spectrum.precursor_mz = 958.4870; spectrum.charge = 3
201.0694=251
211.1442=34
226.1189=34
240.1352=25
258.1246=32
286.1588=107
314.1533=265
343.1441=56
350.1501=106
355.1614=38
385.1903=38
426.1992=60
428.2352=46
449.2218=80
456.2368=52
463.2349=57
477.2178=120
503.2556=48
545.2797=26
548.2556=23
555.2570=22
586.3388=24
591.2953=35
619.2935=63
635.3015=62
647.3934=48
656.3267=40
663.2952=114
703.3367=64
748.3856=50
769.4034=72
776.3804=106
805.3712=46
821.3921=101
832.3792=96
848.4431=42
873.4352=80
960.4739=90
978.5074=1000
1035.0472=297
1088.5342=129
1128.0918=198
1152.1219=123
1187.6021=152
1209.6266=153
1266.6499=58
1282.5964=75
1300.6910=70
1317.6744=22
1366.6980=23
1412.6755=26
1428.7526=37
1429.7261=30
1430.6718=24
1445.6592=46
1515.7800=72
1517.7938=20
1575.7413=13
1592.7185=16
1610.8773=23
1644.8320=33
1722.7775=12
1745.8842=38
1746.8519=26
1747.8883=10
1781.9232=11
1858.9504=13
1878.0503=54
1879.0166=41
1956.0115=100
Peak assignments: 503.2556 -> y4, 703.3367 -> y6 +AE, 832.3792 -> y7 +E, 960.4739 -> y8 +K, 1088.5342 -> y9 +Q, 1187.6021 -> y10 +V, 1300.6910 -> y11 +I, 1428.7526 -> y12 +Q, 1515.7800 -> y13 +S, 1644.8320 -> y14 +E, 1745.8842 -> y15 +T, 873.4352 -> y15++, 1858.9504 -> y16 +L, 1956.0115 -> y17 +P, 978.5074 -> y17++, 1035.0472 -> y18++ +L, 1128.0918 -> y19++ +W, 1209.6266 -> y20++ +Y, 1317.6744 -> y22++ +CI, 240.1352 -> b3 +AAP, 343.1441 -> b4 +C, 619.2935 -> b6 +IY, 805.3712 -> b7 +W, 591.2953 -> a6, 201.0694 -> PC internal, 211.1442 -> LP internal, 314.1533 -> PCI internal, 350.1501 -> YW internal, 385.1903 -> APCI internal, 463.2349 -> IYW internal, 477.2178 -> PCIY internal, 656.3267 -> PLTESQ internal, 663.2952 -> PCIYW internal, 776.3804 -> PCIYWL internal
Best match: AAPCIYWLPLTESQIVQKEAEQAER (very strong)
Bonds covered: 18 of 24; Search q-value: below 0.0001; Protein's organism: Mus musculus; Neutral mass: 2872.439 Da

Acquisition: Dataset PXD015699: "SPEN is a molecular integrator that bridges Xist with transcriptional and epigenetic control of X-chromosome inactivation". The sample analysed here came from Mus musculus. The sample: material: nuclear extract; extract: GFP-trap immunoprecipitate. The enzyme used for digestion was trypsin. MS instrument: Q Exactive HF-X | fragmentation: HCD.